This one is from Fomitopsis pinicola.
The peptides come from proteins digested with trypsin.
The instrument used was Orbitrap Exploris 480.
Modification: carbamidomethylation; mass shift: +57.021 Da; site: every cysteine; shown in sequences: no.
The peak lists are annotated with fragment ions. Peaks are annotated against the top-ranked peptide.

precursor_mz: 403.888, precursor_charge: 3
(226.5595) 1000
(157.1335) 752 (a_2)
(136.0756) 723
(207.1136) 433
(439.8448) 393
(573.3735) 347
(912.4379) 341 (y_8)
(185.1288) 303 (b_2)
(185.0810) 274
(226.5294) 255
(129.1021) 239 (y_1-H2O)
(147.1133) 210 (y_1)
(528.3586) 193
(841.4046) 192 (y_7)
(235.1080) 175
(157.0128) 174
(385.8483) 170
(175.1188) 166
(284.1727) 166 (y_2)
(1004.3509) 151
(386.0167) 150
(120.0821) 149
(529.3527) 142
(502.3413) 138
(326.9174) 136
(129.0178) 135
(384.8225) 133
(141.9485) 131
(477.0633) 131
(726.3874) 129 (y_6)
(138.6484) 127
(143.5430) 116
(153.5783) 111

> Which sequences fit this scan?
LALADAEELHK, firm

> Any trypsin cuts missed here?
Count: 0.

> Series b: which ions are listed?
b2.

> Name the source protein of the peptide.
Xylanolytic transcriptional activator regulatory domain-containing protein (DAEQUDRAFT_662513, A0A165TCI5, Daedalea quercina), residues 28 to 38; the same sequence is also encoded elsewhere (other genes: 1).

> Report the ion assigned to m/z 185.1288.
m/z: 185.1288 | Ion: b_2 | Description: the first 2 residues (LA), charge 1+